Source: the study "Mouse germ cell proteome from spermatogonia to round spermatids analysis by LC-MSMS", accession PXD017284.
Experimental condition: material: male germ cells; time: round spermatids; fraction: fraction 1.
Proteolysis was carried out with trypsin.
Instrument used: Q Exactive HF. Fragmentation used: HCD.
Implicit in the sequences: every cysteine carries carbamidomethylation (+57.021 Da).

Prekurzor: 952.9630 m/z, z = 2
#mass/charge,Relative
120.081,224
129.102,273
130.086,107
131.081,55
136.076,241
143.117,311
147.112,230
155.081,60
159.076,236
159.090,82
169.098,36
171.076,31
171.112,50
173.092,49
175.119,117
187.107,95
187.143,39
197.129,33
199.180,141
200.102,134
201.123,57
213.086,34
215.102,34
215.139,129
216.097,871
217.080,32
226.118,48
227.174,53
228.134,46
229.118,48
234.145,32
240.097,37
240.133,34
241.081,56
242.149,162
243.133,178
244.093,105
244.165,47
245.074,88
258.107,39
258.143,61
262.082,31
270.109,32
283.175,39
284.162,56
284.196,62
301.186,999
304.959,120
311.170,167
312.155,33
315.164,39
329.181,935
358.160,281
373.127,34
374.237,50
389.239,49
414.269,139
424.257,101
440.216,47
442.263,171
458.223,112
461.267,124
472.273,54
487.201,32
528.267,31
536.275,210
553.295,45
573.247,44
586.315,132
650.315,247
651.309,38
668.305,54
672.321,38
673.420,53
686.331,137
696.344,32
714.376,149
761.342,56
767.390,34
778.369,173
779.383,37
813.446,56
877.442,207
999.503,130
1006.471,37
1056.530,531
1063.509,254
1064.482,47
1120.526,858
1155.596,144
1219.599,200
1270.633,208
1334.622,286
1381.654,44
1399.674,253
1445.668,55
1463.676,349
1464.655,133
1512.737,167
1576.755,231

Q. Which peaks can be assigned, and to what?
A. y1 +K 147.112, y3 +LE 389.239, y4 +M[Oxidation] 536.275, y5 +N 650.315, y6 +Q 778.369, y7 +V 877.442, y9 +GE 1063.509, y10 +G 1120.526, y11 +V 1219.599, y12 +D 1334.622, y13 +E 1463.676, y14 +I 1576.755, b2 +SA 159.076, b3 +G 216.097, b4 +I 329.181, b5 +I 442.263, b7 +ED 686.331, y1-18 129.102, y1-17 130.086, y2-18 258.143, y4-64 472.273, y5-64 586.315, y6-64 714.376, y6-17 761.342, y7-64 813.446, y9-64 999.503, y10-64 1056.530, y11-64 1155.596, y13-64 1399.674, y13-18 1445.668, b4-18 311.170, b5-18 424.257, b6-18 553.295, b8-18 767.390, a2 131.081, a4 301.186, a5 414.269, int. GI-28 143.117, int. GI 171.112, int. DV-28 187.107, int. II-28 199.180, int. EV-28 201.123, int. DV 215.102, int. IE-28 215.139, int. ED-28 217.080, int. II 227.174, int. VQ 228.134, int. EV 229.118, int. AGI 242.149, int. IE 243.133, int. GGE 244.093, int. ED 245.074, int. GII 284.196, int. IED 358.160

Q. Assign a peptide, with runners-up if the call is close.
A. SAGIIEDVGGEVQNM[Oxidation]LEK
Posterior probability: 0.99